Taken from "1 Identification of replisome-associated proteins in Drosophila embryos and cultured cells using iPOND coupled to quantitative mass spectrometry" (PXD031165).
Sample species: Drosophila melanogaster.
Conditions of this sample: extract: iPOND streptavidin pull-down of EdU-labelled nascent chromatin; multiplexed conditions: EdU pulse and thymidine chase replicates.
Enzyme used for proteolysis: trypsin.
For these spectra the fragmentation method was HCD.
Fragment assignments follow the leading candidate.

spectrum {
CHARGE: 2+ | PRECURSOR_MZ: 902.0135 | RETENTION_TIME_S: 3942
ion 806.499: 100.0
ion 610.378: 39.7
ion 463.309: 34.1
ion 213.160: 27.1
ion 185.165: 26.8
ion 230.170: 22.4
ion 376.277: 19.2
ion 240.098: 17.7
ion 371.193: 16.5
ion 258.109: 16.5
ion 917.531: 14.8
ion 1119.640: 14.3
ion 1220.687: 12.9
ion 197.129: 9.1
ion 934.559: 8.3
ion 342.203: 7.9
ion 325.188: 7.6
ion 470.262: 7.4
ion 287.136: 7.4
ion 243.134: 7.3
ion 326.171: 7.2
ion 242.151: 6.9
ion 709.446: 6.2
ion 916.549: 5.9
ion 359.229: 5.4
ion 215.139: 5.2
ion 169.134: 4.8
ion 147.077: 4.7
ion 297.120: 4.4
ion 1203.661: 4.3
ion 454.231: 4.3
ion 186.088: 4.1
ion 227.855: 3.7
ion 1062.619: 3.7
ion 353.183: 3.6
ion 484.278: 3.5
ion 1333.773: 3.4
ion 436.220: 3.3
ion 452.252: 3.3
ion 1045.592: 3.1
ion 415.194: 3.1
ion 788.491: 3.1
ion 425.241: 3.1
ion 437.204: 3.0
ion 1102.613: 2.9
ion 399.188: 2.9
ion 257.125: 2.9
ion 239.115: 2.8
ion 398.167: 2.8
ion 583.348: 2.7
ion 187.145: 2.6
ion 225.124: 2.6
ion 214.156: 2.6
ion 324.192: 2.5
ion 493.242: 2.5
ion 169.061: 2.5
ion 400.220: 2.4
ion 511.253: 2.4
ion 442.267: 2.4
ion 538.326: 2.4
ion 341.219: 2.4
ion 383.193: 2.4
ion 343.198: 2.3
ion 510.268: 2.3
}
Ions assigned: 806.499: y5; 610.378: y3; 463.309: y2; 213.160: b2; 185.165: a2; 230.170: tag ion; 376.277: y1; 240.098: int(EQ-H2O); 371.193: int(LEQ); 258.109: int(EQ); 917.531: y6-NH3; 1119.640: y8; 1220.687: y9; 197.129: int(PV); 934.559: y6; 342.203: b3; 325.188: int(QPV); 470.262: b4; 287.136: int(TGQ); 243.134: int(LE); 242.151: int(QL); 709.446: y4; 916.549: y6-H2O; 215.139: int(LT); 169.134: int(PV-CO); 1203.661: y9-NH3; 186.088: int(GQ); 1062.619: y7; 353.183: int(LEQ-H2O); 484.278: int(LEQL); 1333.773: y10; 452.252: b4-H2O; 1045.592: y7-NH3; 415.194: int(TGQQ); 788.491: y5-H2O; 1102.613: y8-NH3; 257.125: int(QQ); 583.348: b5; 187.145: int(LT-CO); 225.124: int(LE-H2O); 214.156: int(QL-CO); 324.192: b3-H2O; 400.220: int(QLTG); 442.267: a4; 343.198: int(QLT)
Peptide call: VLEQLTGQQPVFSK[TMT6plex]
ID confidence: high
Modifications: a TMT 6/10/11-plex tag on K14 | Formula: C79[13C]4H136N19[15N]O24 | Monoisotopic mass: 1802.0141 Da | Explained intensity: 89% | Bonds covered: 12 of 13 | Measured neutral mass: 1802.012 Da